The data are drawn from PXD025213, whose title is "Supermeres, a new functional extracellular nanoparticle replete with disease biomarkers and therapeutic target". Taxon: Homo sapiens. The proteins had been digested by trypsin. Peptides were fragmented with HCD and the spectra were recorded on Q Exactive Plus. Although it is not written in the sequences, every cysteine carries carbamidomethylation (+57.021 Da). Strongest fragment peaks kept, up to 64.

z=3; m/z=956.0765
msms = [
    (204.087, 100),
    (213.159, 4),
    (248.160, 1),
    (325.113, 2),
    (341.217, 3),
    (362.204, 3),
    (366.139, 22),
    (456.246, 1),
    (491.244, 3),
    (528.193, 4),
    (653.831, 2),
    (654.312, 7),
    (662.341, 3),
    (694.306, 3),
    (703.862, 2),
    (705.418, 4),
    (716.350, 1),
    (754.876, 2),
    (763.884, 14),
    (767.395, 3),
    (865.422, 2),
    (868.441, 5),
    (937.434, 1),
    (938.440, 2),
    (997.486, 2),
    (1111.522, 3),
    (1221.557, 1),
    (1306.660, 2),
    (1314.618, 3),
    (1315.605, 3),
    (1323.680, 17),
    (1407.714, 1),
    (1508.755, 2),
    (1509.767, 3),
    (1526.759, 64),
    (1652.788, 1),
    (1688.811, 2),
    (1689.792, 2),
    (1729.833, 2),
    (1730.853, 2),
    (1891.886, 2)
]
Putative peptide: IVN(+1540.53)ETLYENTK as its M+2 isotope
Match confidence: high, 90%
PTMs: an N-glycan of composition HexNAc2Hex7 on N3
Share of listed intensity explained: 85%
Bond coverage: 8 of 10
From protein: Tetraspanin-8 (TSPAN8, P19075)
Neutral mass: 2865.208 Da (M+2 peak)
Peaks accounted for: 204.087 [ox HexNAc] | 213.159 [b2] | 248.160 [y2] | 362.204 [y3] | 366.139 [ox HexHexNAc] | 456.246 [b4] | 491.244 [y4] | 528.193 [ox Hex2HexNAc] | 654.312 [y5] | 662.341 [Y0++] | 763.884 [Y1++] | 767.395 [y6] | 865.422 [Y2++] | 868.441 [y7] | 997.486 [y8] | 1111.522 [y9] | 1323.680 [Y0] | 1526.759 [Y1] | 1729.833 [Y2] | 1891.886 [Y3]